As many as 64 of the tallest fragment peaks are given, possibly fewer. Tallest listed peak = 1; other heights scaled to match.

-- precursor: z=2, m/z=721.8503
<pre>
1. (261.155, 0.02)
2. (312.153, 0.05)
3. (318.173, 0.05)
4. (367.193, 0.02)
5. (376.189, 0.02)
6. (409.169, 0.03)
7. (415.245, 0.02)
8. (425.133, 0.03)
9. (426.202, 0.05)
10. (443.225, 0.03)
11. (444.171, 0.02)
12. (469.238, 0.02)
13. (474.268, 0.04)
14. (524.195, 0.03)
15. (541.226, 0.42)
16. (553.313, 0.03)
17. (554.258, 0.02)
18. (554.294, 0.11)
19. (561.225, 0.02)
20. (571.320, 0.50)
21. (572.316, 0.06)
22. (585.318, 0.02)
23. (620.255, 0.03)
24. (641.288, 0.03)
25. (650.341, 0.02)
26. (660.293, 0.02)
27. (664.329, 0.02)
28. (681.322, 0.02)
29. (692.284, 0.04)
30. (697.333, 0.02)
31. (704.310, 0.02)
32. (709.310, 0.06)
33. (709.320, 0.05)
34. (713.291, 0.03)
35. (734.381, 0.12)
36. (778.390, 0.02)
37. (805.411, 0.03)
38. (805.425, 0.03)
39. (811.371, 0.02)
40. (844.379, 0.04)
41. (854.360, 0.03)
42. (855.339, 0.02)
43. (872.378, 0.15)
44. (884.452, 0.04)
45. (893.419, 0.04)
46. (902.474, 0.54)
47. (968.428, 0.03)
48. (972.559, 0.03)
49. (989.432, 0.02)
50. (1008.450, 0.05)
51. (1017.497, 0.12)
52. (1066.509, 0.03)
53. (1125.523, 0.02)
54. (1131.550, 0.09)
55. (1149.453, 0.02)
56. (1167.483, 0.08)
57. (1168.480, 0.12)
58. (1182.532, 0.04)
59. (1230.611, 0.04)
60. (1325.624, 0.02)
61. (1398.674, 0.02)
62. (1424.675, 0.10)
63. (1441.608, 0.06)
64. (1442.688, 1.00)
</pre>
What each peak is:
318.173 y3 +NGK
474.268 y5 +GV
571.320 y6 +P
734.381 y7 +Y
805.425 y8 +A
902.474 y9 +P
1017.497 y10 +D
1131.550 y11 +N
1230.611 y12 +V
312.153 b3 +PDV
426.202 b4 +N
541.226 b5 +D
709.320 b7 +PA
872.378 b8 +Y
1125.523 b11 +PGV
554.294 y6-NH3
443.225 y9-NH3^2
664.329 y13-H2O^2
409.169 b4-NH3
524.195 b5-NH3
692.284 b7-NH3
854.360 b8-H2O
855.339 b8-NH3
1008.450 b10-H2O
681.322 a7
844.379 a8
1442.688 parent
444.171 int(DVND)
Matches:
#1 PDVNDPAYPGVNGK | almost certain
Modified residues: none; Molecular formula: C63H95N17O22; Precursor mass error: +1.6 ppm; Bond coverage: 9 of 13; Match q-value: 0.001; Source protein: PorT family protein (D1632_06770, A0A3M7L980); Observed mass: 1441.686 Da; Cleavage: one end was not made by the enzyme

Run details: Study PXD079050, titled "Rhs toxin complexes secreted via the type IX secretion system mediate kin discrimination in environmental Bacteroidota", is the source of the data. Taxonomy: Chryseobacterium nematophagum. The sample: material: culture supernatant (secreted proteins); time: overnight culture; extract: TCA precipitation. The proteins underwent trypsin digestion. The data come from timsTOF HT.